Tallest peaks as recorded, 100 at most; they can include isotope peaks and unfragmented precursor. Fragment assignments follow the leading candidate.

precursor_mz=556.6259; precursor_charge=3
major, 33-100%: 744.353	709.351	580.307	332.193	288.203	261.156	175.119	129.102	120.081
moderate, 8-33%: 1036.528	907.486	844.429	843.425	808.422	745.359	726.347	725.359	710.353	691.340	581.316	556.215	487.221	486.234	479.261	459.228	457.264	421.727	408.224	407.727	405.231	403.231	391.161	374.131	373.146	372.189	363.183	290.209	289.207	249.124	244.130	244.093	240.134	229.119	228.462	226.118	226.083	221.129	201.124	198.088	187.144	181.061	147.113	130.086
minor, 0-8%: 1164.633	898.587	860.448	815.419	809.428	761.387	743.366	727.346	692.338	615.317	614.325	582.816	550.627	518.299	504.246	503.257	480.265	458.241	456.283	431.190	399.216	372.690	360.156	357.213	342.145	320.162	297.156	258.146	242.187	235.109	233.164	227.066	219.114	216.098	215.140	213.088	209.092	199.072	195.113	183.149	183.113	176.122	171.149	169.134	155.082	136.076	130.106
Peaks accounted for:
129.10	y1-H2O
120.08	immonium F
709.35	y6
261.16	y2
580.31	y5
332.19	y3
744.35	b6-NH3
843.43	b7-NH3
479.26	y4
147.11	y1
808.42	y7
486.23	b4-H2O
691.34	y6-H2O
201.12	EV-CO internal
745.36	b6-NH3 13C
710.35	y6 13C
244.09	b2
229.12	EV internal
487.22	b4-NH3
244.13	y2-NH3
249.12	TF internal
130.09	y1-NH3
907.49	y8
372.19	b6-H2O++
240.13	y4++
391.16	b3
374.13	b3-NH3
421.73	b7-H2O++
1036.53	y9
221.13	TF-CO internal
226.08	b2-H2O
844.43	b7-NH3 13C
372.69	b6-H2O++ 13C
809.43	y7 13C
692.34	y6-H2O 13C
242.19	LK internal
357.21	KEV internal
582.82	y10++
615.32	b5-NH3
227.07	b2-NH3
860.45	b7
480.27	y4 13C
743.37	b6-H2O
761.39	b6
258.15	KE internal
1164.63	y10
320.16	TFA internal
614.33	b5-H2O
130.11	y1-H2O 13C
504.25	b4
456.28	KEVV internal
518.30	FLKE internal
219.11	FA internal
550.63	parent-H2O+++
216.10	a2
Likeliest peptide: QDFLKEVVETFANK (prob. 0.99)
Molecular formula: C76H118N18O24; Error: -0.5 ppm; Intensity explained: 65%; Backbone bonds with an ion: 12 of 13; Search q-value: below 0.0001; Order taken from the database: Q1-D2

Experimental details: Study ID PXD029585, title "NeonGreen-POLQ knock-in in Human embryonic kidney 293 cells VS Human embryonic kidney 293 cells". Source organism: Homo sapiens. Conditions of this sample: strain: HEK-293T; material: nuclear extract; extract: mNeonGreen-Trap immunoprecipitation. Peptides were produced with trypsin as the protease. Run on Orbitrap Exploris 480, fragmented with HCD.